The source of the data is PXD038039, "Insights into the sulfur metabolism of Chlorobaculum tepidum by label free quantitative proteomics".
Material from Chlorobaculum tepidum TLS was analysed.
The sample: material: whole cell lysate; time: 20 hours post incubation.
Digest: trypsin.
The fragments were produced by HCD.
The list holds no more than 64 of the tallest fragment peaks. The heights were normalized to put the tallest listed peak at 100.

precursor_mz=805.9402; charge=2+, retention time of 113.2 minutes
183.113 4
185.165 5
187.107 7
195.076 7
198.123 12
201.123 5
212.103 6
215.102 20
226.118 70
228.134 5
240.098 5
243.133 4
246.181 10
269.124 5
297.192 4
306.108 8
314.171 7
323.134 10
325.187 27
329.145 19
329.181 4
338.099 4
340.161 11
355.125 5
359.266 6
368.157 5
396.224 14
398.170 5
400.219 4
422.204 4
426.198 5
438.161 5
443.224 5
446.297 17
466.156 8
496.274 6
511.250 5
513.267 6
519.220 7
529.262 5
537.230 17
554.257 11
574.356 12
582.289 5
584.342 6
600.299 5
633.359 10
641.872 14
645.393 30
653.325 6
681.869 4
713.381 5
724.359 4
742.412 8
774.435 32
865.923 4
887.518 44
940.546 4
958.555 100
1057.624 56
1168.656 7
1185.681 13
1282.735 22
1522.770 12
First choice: VDNPQVALEAQSLVK (confidence 0.99)
Modified residues: none
Formula: C70H119N19O24
Monoisotopic mass: 1609.8675 Da
Precursor mass error: -1.0 ppm
Explained intensity: 80%
Bonds covered: 12 of 14
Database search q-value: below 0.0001
Source protein: GTPase Der (der, Q8KBK3)
Species: Chlorobaculum tepidum
Precursor neutral mass: 1609.866 Da
Order taken from the database: V1-D2, V14-K15
Ion assignments:
183.113 internal SL-H2O
187.107 a2
198.123 internal PQ-CO
201.123 internal SL
212.103 internal NP
215.102 b2
226.118 internal PQ
228.134 internal QV
243.133 internal LE
246.181 y2
314.171 internal ALE
325.187 internal PQV
329.145 b3
329.181 internal QSL
340.161 internal NPQ
359.266 y3
396.224 internal PQVA
400.219 internal AQSL
426.198 b4
446.297 y4
537.230 b5-NH3
554.257 b5
574.356 y5
584.342 y11-H2O 2+
633.359 y12-NH3 2+
641.872 y12 2+
645.393 y6
653.325 b6
724.359 b7
774.435 y7
887.518 y8
940.546 y9-H2O
958.555 y9
1057.624 y10
1168.656 y11-NH3
1185.681 y11
1282.735 y12